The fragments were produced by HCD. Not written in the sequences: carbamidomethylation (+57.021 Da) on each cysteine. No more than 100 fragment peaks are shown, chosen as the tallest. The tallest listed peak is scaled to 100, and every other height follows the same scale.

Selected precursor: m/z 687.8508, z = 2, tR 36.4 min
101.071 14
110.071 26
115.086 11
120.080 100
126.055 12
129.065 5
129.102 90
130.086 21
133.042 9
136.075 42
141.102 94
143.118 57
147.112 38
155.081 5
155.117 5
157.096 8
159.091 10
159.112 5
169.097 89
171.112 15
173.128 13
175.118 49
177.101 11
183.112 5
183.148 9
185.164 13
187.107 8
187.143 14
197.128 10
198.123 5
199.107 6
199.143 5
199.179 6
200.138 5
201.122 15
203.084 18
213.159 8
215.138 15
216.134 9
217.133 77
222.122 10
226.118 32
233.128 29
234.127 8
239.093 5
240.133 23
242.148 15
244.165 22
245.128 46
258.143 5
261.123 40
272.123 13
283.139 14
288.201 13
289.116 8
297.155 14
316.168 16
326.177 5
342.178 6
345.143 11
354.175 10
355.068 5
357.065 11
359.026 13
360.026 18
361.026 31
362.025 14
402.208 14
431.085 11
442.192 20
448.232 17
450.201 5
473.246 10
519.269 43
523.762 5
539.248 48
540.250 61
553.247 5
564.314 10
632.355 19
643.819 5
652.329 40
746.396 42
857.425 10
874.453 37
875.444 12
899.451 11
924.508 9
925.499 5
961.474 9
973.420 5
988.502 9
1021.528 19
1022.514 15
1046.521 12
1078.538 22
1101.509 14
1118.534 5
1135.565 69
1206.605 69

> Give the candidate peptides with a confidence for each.
APAGGFQNIACLR [0.99]

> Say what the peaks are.
175.118: y1
288.201: y2
448.232: y3
519.269: y4
632.355: y5
746.396: y6
874.453: y7
1021.528: y8
1078.538: y9
1135.565: y10
1206.605: y11
652.329: y12²⁺
169.097: b2
240.133: b3
297.155: b4
354.175: b5
857.425: y7-NH3
1118.534: y10-NH3
643.819: y12-NH3²⁺
222.122: b3-H2O
141.102: a2
226.118: int PAG
283.139: int PAGG
101.071: Imm-Q
120.080: Imm-F
133.042: Imm-C(cam)

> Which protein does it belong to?
tRNA (guanine-N(7)-)-methyltransferase (METTL1, Q9UBP6), residues 126 to 138.